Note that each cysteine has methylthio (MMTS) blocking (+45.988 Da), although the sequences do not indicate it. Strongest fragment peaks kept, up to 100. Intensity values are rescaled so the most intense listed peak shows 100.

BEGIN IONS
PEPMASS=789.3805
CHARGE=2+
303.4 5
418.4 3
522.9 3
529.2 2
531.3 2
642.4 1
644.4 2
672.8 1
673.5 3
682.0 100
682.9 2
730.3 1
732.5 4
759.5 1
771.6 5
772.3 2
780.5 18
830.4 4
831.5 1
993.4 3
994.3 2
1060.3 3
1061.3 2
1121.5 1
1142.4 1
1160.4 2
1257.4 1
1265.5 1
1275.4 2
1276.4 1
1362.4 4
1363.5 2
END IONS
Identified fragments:
y3	418.4
y4	531.3
y5	644.4
y7	830.4
y8	993.4
y12	1362.4
y12^2+	682.0
y13^2+	732.5
b11	1160.4
b12	1275.4
precursor-18^2+	780.5
y7 13C	831.5
y8 13C	994.3
b12 13C	1276.4
y12 13C	1363.5
Rank 1: NTPGSQYGELIDQR, 99%
Modifications: none
Chemical formula: C66H104N20O25
Theoretical neutral mass: 1576.7481 Da
Error: -1.1 ppm
Matched intensity: 81%
Bond coverage: 8 of 13
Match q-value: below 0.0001

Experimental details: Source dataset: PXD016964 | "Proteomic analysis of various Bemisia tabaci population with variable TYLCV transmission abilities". The sample was prepared from Bemisia tabaci. Whole-body proteomes of nine laboratory-reared whitefly populations from two cryptic species (MEAM1 and MED) differing in their ability to transmit Tomato yellow leaf curl virus were compared. The aim was to find insect and bacterial symbiont proteins associated with efficient virus transmission, with three biological and three technical replicates per population. Experimental condition: material: whole adult insects; medium: cotton seedlings. Protein cleavage by trypsin. For these measurements the instrument was LTQ Orbitrap Velos. Expect fragment mass errors of up to 0.5 m/z.